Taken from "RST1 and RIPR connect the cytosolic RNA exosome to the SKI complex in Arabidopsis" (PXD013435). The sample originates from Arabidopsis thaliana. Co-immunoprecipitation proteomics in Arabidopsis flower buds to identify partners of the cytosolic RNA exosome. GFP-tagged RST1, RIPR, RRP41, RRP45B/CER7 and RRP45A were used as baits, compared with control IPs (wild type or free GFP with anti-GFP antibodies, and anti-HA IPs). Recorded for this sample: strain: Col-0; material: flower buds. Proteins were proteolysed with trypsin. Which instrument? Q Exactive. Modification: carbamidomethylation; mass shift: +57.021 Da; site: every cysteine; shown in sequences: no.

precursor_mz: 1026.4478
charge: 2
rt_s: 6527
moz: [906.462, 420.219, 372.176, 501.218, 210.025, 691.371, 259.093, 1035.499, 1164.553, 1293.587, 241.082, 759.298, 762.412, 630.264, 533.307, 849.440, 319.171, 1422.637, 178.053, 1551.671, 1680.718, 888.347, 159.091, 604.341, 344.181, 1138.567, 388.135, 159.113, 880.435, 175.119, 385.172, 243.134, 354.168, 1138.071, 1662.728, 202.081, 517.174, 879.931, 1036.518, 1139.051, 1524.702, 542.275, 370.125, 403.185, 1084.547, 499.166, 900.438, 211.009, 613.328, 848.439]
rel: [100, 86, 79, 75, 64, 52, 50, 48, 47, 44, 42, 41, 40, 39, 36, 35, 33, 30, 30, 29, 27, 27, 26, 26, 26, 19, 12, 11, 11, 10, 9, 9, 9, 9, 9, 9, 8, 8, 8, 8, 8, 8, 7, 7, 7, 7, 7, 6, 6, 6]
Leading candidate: [Acetyl]-SEIEEEEEEGSASAITGSR, 99%
Molecular formula: C81H130N22O40
Monoisotopic mass: 2050.8815 Da
Mass error: -0.2 ppm
Matched intensity: 80%
Bond coverage: 16 of 18
Observed mass: 2050.881 Da
Annotation:
  175.119 y(1) +R
  319.171 y(3) +GS
  420.219 y(4) +T
  533.307 y(5) +I
  604.341 y(6) +A
  691.371 y(7) +S
  762.412 y(8) +A
  849.440 y(9) +S
  906.462 y(10) +G
  1035.499 y(11) +E
  1164.553 y(12) +E
  1293.587 y(13) +E
  1422.637 y(14) +E
  1551.671 y(15) +E
  1680.718 y(16) +E
  259.093 b(2) +[Acetyl]-SE
  372.176 b(3) +I
  501.218 b(4) +E
  630.264 b(5) +E
  759.298 b(6) +E
  888.347 b(7) +E
  1662.728 y(16)-H2O
  241.082 b(2)-H2O
  354.168 b(3)-H2O
  344.181 a(3)
  243.134 int EI
  370.125 int EEE-H2O
  388.135 int EEE
  517.174 int EEEE